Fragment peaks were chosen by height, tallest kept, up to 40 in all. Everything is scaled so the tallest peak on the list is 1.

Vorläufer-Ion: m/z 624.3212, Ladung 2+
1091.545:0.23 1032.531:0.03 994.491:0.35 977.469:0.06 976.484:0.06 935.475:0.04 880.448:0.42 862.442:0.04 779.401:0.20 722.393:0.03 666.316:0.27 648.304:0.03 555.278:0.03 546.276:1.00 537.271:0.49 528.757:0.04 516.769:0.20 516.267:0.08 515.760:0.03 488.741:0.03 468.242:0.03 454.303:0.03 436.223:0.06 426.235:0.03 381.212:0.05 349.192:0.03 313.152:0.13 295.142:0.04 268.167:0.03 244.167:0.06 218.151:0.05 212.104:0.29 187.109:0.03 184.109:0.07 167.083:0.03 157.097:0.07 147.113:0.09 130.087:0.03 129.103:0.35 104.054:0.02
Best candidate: GVPNTLETSMAK
P(correct): 99%
Elemental formula: C52H90N14O19S
Calculated monoisotopic mass: 1246.6227 Da
Share of listed intensity explained: 86%
Bonds covered: 10 of 11
Measured neutral mass: 1246.628 Da
Explained peaks:
1091.545:0.23(y10) 1032.531:0.03(?) 994.491:0.35(y9) 977.469:0.06(y9-NH3) 976.484:0.06(y9-H2O) 935.475:0.04(?) 880.448:0.42(y8) 862.442:0.04(y8-H2O) 779.401:0.20(y7) 722.393:0.03(?) 666.316:0.27(y6) 648.304:0.03(y6-H2O) 555.278:0.03(internal PNTLE) 546.276:1.00(y10 2+) 537.271:0.49(y5) 528.757:0.04(?) 516.769:0.20(?) 516.267:0.08(?) 515.760:0.03(?) 488.741:0.03(y9-H2O 2+) 468.242:0.03(?) 454.303:0.03(?) 436.223:0.06(y4) 426.235:0.03(internal PNTL) 381.212:0.05(?) 349.192:0.03(y3) 313.152:0.13(internal PNT) 295.142:0.04(internal PNT-H2O) 268.167:0.03(?) 244.167:0.06(?) 218.151:0.05(y2) 212.104:0.29(internal PN) 187.109:0.03(?) 184.109:0.07(internal PN-CO) 167.083:0.03(?) 157.097:0.07(b2) 147.113:0.09(y1) 130.087:0.03(y1-NH3) 129.103:0.35(a2) 104.054:0.02(immonium M)

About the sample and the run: Sample species: Desulfofundulus sp. TPOSR. Conditions of this sample: strain: TPOSR (DSM 110707); genome: GCF_011393055.1; material: cells; treatment: lactate (20 mM) as electron donor; time: mid-exponential phase. Digest: trypsin. Spectra were acquired by HCD fragmentation; the instrument was Orbitrap Exploris 480.